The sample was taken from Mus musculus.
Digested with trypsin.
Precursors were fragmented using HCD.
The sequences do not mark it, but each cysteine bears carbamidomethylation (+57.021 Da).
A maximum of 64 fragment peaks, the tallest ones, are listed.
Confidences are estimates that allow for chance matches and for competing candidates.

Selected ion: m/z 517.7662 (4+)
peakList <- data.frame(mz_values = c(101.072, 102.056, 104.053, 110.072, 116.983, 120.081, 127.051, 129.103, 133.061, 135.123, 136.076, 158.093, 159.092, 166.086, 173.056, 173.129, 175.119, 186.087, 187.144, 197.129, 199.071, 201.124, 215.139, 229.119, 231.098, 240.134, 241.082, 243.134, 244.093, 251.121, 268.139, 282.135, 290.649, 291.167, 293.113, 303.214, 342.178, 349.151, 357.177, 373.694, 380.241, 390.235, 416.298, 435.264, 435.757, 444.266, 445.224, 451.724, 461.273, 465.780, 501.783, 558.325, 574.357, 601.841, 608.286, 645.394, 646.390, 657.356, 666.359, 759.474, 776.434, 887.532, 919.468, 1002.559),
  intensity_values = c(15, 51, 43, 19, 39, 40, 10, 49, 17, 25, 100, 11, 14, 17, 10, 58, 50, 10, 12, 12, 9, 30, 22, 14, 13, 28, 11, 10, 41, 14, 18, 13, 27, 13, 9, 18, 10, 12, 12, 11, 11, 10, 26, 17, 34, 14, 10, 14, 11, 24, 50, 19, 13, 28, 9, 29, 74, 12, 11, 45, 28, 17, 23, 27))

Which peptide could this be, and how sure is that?
- MKNAYEESLDQLETLKR | 0.99

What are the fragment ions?
136.076 imm(Y), 646.390 y5, 173.129 internal SL-CO, 102.056 imm(E), 501.783 y8(2+), 175.119 y1, 759.474 y6, 104.053 imm(M), 244.093 internal DQ, 435.757 y7-NH3(2+), 201.124 internal SL, 601.841 y10(2+), 1002.559 y8, 416.298 y3, 215.139 internal TL, 558.325 y9(2+), 303.214 y2, 435.264 y7-H2O(2+), 887.532 y7, 101.072 imm(Q), 444.266 y7(2+), 229.119 internal LD, 231.098 internal ET, 187.144 internal TL-CO, 357.177 internal LDQ, 349.151 internal NAY, 197.129 internal TL-H2O, 657.356 y11-H2O(2+), 380.241 y6(2+), 666.359 y11(2+), 158.093 y1-NH3, 186.087 internal NA, 243.134 internal LE, 445.224 b4, 608.286 b5, 293.113 internal YE
Likely also present: GSIMALAVGSK, charge 2, m/z 517.29; its peaks: 291.167 y3, 390.235 y4, 461.273 y5, 574.357 y6, 645.394 y7, 776.434 y8